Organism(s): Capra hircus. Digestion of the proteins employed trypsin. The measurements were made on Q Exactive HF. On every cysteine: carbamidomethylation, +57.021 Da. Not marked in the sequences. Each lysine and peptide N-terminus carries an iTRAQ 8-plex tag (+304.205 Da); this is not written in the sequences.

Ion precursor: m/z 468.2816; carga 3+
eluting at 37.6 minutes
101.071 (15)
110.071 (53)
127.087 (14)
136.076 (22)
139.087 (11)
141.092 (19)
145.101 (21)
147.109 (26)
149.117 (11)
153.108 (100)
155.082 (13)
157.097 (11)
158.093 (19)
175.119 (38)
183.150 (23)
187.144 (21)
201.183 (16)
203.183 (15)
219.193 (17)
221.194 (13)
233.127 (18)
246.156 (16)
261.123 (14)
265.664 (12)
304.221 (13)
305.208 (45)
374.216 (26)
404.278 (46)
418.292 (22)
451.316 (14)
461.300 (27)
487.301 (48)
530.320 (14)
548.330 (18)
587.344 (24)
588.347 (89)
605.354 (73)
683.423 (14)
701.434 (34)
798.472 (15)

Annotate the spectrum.
175.119 y1 +R, 246.156 y2 +A, 374.216 y3 +Q, 487.301 y4 +L, 588.347 y5 +T, 701.434 y6 +L, 798.472 y7 +P, 404.278 b1 +V, 461.300 b2 +G, 548.330 b3 +S, 605.354 b4 +G, 158.093 y1-NH3, 683.423 y6-H2O, 530.320 b3-H2O, 587.344 b4-H2O, 127.087 internal GP-CO, 155.082 internal GP, 101.071 Q immonium

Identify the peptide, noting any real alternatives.
- VGSGPLTLQAR, firm, 99%

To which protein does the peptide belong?
MHC class I-like antigen recognition-like domain-containing protein (A0A452FD90), residues 123 to 133 (not unique: other genes encoding it, 6).

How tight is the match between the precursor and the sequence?
Expected m/z 468.2822; deviation -1.2 ppm.